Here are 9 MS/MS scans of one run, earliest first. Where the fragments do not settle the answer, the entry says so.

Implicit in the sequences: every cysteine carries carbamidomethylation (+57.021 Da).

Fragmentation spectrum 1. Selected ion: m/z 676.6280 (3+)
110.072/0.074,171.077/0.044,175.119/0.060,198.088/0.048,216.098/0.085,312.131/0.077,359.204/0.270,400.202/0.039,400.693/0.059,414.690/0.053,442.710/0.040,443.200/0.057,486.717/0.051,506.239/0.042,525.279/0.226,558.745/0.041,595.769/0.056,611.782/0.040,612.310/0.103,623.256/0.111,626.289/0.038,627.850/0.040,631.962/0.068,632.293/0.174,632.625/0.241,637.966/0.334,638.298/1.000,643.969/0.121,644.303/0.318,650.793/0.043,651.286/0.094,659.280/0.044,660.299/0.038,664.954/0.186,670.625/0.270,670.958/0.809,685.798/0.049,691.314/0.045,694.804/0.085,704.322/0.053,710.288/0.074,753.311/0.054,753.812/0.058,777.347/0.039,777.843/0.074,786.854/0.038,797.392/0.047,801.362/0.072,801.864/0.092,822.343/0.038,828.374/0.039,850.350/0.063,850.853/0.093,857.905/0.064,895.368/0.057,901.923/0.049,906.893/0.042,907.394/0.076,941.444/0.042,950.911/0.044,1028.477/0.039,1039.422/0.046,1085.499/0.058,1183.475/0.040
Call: QSLGHGQHGSGSGQSPS(ph)PSR
Confidence: 0.98
Mods: phosphorylation on S17 | Calculated monoisotopic mass: 2026.8606 Da | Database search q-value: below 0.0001 | From protein: Hornerin (HRNR, Q86YZ3) | Species: Homo sapiens
Matched peaks: Imm-H = 110.072 | y(1) = 175.119 | b(2)-H2O = 198.088 | b(2) = 216.098 | y(5)(2+) = 312.131 | y(3) = 359.204 | b(8)-NH3(2+) = 414.690 | b(9)-H2O(2+) = 442.710 | b(9)-NH3(2+) = 443.200 | b(10)-NH3(2+) = 486.717 | b(5)-NH3 = 506.239 | y(5)-H3PO4 = 525.279 | b(12)-NH3(2+) = 558.745 | b(13)(2+) = 595.769 | y(13)-H3PO4(2+) = 611.782 | y(6)-H3PO4 = 612.310 | y(5) = 623.256 | precursor-H3PO4(3+) = 643.969 | b(14)-H2O(2+) = 650.793 | b(14)-NH3(2+) = 651.286 | precursor-H2O(3+) = 670.625 | precursor-NH3(3+) = 670.958 | b(7)-NH3 = 691.314 | b(15)-NH3(2+) = 694.804 | y(15)-H3PO4(2+) = 704.322 | y(6) = 710.288 | y(15)(2+) = 753.311 | y(15)(2+) isotope = 753.812 | y(8)-H3PO4 = 797.392 | y(17)-H3PO4(2+) = 801.362 | y(17)-H3PO4(2+) isotope = 801.864 | b(8)-NH3 = 828.374 | y(17)(2+) = 850.350 | y(17)(2+) isotope = 850.853 | y(18)-H3PO4(2+) = 857.905 | y(8) = 895.368 | y(18)(2+) = 906.893 | y(18)(2+) isotope = 907.394 | y(10)-H3PO4 = 941.444 | y(10) = 1039.422 | y(12)-H3PO4 = 1085.499 | y(12) = 1183.475

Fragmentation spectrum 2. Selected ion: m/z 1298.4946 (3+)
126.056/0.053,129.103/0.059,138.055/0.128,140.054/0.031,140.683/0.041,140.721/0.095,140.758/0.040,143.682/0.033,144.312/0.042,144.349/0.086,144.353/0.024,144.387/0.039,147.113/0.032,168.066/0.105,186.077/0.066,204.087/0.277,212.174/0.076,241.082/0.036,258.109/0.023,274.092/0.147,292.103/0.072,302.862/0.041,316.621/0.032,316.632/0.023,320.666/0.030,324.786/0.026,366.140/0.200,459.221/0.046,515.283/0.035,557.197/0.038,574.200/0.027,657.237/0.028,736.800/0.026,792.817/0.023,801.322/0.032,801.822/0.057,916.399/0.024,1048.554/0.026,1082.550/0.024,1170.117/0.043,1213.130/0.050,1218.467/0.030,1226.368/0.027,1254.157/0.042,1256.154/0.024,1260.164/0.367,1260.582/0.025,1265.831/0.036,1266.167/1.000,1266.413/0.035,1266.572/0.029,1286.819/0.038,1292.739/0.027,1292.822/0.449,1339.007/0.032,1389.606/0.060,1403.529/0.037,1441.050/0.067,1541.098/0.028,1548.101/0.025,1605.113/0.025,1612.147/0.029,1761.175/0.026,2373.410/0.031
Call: EEEGEKEEEEGQEEEEEEDEGAKSDQAEEGGS(ph)EK
Confidence: 0.60
Matched peaks: y(1)-H2O = 129.103 | y(1) = 147.113 | b(2)-H2O = 241.082 | y(5)-H3PO4 = 459.221 | y(5) = 557.197 | b(5) = 574.200 | y(14)(2+) = 736.800 | y(15)(2+) = 801.322 | y(15)(2+) isotope = 801.822 | y(9)-H3PO4 = 916.399 | b(10) = 1218.467 | precursor-H3PO4(3+) = 1265.831 | precursor-NH3(3+) = 1292.822

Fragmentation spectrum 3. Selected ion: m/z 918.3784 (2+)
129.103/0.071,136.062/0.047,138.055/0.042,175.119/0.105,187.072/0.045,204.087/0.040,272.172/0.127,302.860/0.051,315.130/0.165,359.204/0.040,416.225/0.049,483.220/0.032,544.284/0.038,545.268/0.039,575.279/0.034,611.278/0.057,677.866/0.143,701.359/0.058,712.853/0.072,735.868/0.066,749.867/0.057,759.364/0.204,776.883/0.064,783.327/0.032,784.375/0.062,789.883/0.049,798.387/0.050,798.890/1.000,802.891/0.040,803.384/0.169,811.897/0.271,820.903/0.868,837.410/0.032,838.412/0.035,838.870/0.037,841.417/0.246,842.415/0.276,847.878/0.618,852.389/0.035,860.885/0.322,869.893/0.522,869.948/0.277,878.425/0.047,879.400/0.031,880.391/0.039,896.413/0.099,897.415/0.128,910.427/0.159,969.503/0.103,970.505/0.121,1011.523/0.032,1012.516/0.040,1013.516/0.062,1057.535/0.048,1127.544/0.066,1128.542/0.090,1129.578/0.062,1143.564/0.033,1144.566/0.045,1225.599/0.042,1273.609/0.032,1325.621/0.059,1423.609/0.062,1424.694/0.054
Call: T(ph)SS(ph)KESSPIPSPTSDR
Confidence: 0.20
Alternatives: T(ph)SSKES(ph)SPIPSPTSDR (confidence 0.20); T(ph)SSKESS(ph)PIPSPTSDR (confidence 0.15); T(ph)S(ph)SKESSPIPSPTSDR (confidence 0.10)
Matched peaks (best match): y(1) = 175.119 | y(5) = 575.279 | y(7) = 759.364 | y(9) = 969.503 | y(9) isotope = 970.505 | y(11) = 1143.564 | y(11) isotope = 1144.566

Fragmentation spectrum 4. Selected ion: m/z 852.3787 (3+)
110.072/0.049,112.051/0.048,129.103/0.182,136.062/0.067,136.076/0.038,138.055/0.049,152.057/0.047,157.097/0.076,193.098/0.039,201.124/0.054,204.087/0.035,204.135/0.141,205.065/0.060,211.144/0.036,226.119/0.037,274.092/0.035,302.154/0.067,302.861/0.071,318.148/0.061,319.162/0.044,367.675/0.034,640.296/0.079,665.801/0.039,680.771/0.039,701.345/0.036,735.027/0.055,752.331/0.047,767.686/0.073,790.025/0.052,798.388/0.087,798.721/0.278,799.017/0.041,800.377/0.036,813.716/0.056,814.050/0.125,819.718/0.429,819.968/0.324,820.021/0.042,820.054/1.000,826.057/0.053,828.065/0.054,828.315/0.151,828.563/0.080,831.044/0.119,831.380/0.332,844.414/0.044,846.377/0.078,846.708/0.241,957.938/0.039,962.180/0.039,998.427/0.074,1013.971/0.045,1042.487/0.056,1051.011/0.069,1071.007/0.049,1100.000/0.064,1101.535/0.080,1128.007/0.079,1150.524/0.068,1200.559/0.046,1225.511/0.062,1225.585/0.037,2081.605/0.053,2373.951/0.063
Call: GM(ox)IIEHEGDRPSSKT(ph)EIEMDGK
Confidence: 0.40
Alternatives: GM(ox)IIEHEGDRPSS(ph)KTEIEMDGK (confidence 0.30); GM(ox)IIEHEGDRPS(ph)SKTEIEMDGK (confidence 0.15)
From protein: Sodium/calcium exchanger 1 (SLC8A1, P32418) | Species: Homo sapiens
Matched peaks (best match): Imm-H = 110.072 | y(1)-H2O = 129.103 | y(2) = 204.135 | b(2) = 205.065 | b(3) = 318.148 | y(3) = 319.162 | precursor-H3PO4(3+) = 819.718 | precursor-H3PO4(3+) isotope = 820.054 | precursor-CH4SO(3+) = 831.044 | precursor-CH4SO(3+) isotope = 831.380 | precursor-H2O(3+) = 846.377 | precursor-NH3(3+) = 846.708 | b(9) = 998.427 | y(18)-H3PO4(2+) = 1013.971 | y(21)-H3PO4(2+) = 1200.559

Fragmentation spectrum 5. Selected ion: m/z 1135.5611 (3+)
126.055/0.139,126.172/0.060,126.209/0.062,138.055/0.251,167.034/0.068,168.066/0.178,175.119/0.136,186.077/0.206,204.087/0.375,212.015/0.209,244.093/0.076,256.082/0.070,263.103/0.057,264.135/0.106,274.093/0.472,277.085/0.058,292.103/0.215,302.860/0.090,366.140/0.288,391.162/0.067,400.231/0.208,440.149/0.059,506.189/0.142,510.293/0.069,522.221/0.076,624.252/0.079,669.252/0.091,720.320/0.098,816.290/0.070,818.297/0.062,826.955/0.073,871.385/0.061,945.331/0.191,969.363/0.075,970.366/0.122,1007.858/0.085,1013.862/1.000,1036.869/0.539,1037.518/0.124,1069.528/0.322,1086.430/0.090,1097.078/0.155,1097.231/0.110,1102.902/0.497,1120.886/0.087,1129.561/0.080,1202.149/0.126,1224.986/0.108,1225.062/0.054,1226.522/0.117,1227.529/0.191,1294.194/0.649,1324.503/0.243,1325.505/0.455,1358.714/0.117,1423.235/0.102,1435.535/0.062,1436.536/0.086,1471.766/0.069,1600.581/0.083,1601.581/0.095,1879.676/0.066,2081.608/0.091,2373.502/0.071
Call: TPS(ph)PPEEPSPLPSPTASPNHTLAPASPAPARPR
Confidence: 0.45
Alternatives: T(ph)PSPPEEPSPLPSPTASPNHTLAPASPAPARPR (confidence 0.45)
From protein: Amphiphysin (AMPH, P49418) | Species: Homo sapiens
Matched peaks (best match): y(1) = 175.119 | y(10)(2+) = 510.293 | b(7)-H3PO4 = 720.320 | b(7) = 818.297 | y(16)(2+) = 826.955 | y(30)(3+) = 1013.862 | y(31)(3+) = 1069.528 | y(22)(2+) = 1097.078 | precursor-H3PO4(3+) = 1102.902 | precursor-H2O(3+) = 1129.561 | y(24)(2+) = 1202.149 | y(26)(2+) = 1294.194 | y(27)(2+) = 1358.714 | y(28)(2+) = 1423.235 | y(29)(2+) = 1471.766

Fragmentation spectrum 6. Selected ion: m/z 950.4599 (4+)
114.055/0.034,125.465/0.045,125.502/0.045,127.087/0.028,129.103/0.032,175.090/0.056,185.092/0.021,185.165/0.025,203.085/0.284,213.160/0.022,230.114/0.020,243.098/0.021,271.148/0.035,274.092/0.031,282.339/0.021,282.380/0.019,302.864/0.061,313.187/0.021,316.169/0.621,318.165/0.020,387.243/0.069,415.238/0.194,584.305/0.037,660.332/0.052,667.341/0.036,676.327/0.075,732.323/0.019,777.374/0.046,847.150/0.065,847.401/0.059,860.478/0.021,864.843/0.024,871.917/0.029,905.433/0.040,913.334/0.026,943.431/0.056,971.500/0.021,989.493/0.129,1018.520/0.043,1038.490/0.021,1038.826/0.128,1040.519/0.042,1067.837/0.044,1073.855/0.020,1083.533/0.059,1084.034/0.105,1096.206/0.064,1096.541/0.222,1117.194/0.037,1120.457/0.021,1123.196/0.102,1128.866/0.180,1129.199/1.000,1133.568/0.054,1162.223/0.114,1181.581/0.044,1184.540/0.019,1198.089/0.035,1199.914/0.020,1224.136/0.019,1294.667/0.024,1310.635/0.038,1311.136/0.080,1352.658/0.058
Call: AMIVPSS(ph)PSKTPEEVSTPAEEEKLYLQTPTSSER
Confidence: 0.50
Alternatives: AMIVPSSPSKT(ph)PEEVSTPAEEEKLYLQTPTSSER (confidence 0.20); AMIVPS(ph)SPSKTPEEVSTPAEEEKLYLQTPTSSER (confidence 0.10); AMIVPSSPS(ph)KTPEEVSTPAEEEKLYLQTPTSSER (confidence 0.10)
From protein: Ankyrin-2 (ANK2, Q01484) | Species: Homo sapiens
Matched peaks (best match): a(2) = 175.090 | b(2) = 203.085 | int PSK = 313.187 | b(3) = 316.169 | a(4) = 387.243 | b(4) = 415.238 | y(6) = 676.327 | y(7) = 777.374 | y(8) = 905.433 | y(17)(2+) = 989.493 | y(9) = 1018.520 | y(19)(2+) = 1083.533 | y(19)(2+) isotope = 1084.034 | y(30)(3+) = 1128.866 | y(10) = 1181.581 | y(11) = 1294.667 | y(23)(2+) = 1310.635 | y(23)(2+) isotope = 1311.136 | y(24)-NH3(2+) = 1352.658

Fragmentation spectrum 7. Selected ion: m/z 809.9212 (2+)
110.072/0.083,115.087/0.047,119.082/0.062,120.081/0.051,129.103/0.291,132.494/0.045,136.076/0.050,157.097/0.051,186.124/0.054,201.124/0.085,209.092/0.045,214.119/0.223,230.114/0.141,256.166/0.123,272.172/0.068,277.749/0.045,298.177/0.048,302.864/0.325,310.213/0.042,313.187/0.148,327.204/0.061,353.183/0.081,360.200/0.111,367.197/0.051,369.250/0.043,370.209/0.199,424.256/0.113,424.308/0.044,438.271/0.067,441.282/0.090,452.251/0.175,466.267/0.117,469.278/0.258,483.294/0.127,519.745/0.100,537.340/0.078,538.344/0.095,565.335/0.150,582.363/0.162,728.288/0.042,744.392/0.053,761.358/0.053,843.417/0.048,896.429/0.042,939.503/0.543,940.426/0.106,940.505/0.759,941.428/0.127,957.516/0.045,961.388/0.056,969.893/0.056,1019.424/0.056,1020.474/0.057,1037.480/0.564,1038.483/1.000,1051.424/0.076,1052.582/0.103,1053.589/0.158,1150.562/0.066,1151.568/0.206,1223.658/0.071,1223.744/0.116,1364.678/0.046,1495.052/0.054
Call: GVVNVLPGSGS(ph)LVGQR
Confidence: 0.60
Alternatives: GVVNVLPGS(ph)GSLVGQR (confidence 0.25)
From protein: Cytosolic 10-formyltetrahydrofolate dehydrogenase (ALDH1L1, O75891) | Species: Homo sapiens
Matched peaks (best match): a(2) = 129.103 | b(2) = 157.097 | b(3) = 256.166 | int VLP = 310.213 | int VVN = 313.187 | int NVL = 327.204 | b(4)-NH3 = 353.183 | y(3) = 360.200 | b(4) = 370.209 | int NVLP = 424.256 | a(5) = 441.282 | b(5)-NH3 = 452.251 | b(5) = 469.278 | b(6)-NH3 = 565.335 | b(6) = 582.363 | y(10)-H3PO4 = 939.503 | y(9) = 940.426 | y(10) = 1037.480 | y(11)-H3PO4 = 1052.582 | y(11) = 1150.562

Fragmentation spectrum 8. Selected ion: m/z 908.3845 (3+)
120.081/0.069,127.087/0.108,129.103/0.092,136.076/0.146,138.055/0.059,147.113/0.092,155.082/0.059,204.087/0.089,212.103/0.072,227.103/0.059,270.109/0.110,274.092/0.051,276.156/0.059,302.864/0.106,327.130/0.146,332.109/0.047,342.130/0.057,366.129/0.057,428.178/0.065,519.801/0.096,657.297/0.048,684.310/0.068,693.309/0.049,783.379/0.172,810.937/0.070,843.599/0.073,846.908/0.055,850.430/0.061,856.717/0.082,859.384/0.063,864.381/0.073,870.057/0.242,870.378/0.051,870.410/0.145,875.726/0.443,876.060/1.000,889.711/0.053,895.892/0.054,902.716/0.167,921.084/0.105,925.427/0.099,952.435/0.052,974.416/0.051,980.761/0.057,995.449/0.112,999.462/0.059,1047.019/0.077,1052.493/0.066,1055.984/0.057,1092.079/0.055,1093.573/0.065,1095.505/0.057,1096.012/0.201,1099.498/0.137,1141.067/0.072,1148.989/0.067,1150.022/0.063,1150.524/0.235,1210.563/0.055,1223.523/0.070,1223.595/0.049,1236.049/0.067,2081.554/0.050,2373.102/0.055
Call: GPGDTSNFDDYEEEEIRVS(ph)INEK
Confidence: 0.90
Mods: phosphorylation on S19 | Calculated monoisotopic mass: 2722.1283 Da | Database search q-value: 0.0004 | From protein: cAMP-dependent protein kinase catalytic subunit alpha (PRKACA, P17612) | Species: Homo sapiens
Matched peaks: Imm-F = 120.081 | a(2) = 127.087 | y(1)-H2O = 129.103 | Imm-Y = 136.076 | y(1) = 147.113 | b(2) = 155.082 | b(3) = 212.103 | int PGD = 270.109 | y(2) = 276.156 | b(4) = 327.130 | b(5) = 428.178 | y(13)(2+) = 859.384 | precursor-H3PO4(3+) = 875.726 | precursor-H3PO4(3+) isotope = 876.060 | precursor-NH3(3+) = 902.716 | y(15)-H3PO4(2+) = 925.427 | y(15)(2+) = 974.416 | y(17)-H3PO4(2+) = 1055.984 | y(18)-H3PO4(2+) = 1099.498 | y(19)-H3PO4(2+) = 1150.022 | y(21)-H3PO4(2+) = 1236.049

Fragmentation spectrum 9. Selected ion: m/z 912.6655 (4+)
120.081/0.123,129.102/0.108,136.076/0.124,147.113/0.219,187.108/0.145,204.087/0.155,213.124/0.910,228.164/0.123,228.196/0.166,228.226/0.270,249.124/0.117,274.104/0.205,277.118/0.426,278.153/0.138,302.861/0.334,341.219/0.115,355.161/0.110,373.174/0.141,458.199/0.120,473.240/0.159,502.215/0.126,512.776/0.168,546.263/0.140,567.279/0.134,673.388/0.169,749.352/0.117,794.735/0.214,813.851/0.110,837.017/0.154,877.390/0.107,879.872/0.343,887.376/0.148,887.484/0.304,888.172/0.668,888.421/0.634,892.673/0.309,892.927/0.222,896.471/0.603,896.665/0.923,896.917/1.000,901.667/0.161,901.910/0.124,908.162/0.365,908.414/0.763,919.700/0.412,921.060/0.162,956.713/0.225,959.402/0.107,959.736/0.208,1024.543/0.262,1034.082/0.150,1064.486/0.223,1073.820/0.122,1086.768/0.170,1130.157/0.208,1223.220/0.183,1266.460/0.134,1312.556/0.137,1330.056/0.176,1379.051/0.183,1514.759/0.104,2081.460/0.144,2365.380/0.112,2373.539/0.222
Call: RGEDAGM(ox)SSEDDGLPRS(ph)PPEMSLLHDVGPGTTIK
Confidence: 0.80
Matched peaks: y(1)-H2O = 129.102 | y(1) = 147.113 | b(4) = 458.199 | y(10)(2+) = 512.776 | y(7) = 673.388 | y(22)(3+) = 794.735 | b(17)-H3PO4(2+) = 879.872 | y(9) = 887.484 | precursor-H3PO4(4+) = 888.172 | precursor-H3PO4(4+) isotope = 888.421 | y(17)(2+) = 896.471 | precursor-CH4SO(4+) = 896.665 | precursor-CH4SO(4+) isotope = 896.917 | precursor-H2O(4+) = 908.162 | precursor-NH3(4+) = 908.414 | b(25)(3+) = 921.060 | b(26)(3+) = 959.402 | b(26)(3+) isotope = 959.736 | y(10) = 1024.543 | b(32)(3+) = 1130.157 | b(12) = 1266.460 | b(24)(2+) = 1312.556

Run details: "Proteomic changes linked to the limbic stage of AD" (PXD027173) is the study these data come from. Derived from Homo sapiens. Recorded for this sample: material: brain tissue, entorhinal cortex; clinical group: Alzheimer's disease (Braak stage III-IV); extract: Fe(III)-IMAC phosphopeptide enrichment. The enzyme used for digestion was trypsin. Fragmentation was carried out by HCD, with Q Exactive HF as the instrument.